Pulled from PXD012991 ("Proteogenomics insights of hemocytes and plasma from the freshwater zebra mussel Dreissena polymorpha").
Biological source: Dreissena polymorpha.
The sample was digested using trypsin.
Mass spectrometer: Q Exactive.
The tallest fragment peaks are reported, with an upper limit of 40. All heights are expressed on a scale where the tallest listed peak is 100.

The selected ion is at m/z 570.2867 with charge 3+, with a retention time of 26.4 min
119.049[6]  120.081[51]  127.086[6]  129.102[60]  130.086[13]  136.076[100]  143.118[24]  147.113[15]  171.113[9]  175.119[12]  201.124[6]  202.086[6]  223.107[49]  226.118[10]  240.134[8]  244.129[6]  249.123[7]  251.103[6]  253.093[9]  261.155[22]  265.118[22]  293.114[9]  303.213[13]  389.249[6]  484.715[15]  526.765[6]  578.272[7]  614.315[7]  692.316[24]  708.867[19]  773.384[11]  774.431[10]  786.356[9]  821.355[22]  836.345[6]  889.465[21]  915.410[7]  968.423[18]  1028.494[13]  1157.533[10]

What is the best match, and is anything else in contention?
{"YEEEREIEIEKNK": "99%"}

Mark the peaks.
129.102 -> y1-H2O | 130.086 -> y1-NH3 | 136.076 -> Y immonium | 147.113 -> y1 | 244.129 -> y2-NH3 | 261.155 -> y2 | 265.118 -> a2 | 293.114 -> b2 | 389.249 -> y3 | 708.867 -> y11^2 | 773.384 -> y12^2 | 836.345 -> b6

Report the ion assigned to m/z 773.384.
The peak at m/z 773.384 is the ion y12^2, which here means the last 12 residues (EEEREIEIEKNK), charge 2+.

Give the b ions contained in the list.
b2 and b6.

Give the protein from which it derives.
FERM domain-containing protein (DPMN_055454, A0A9D4CQT9), residues 493 to 505.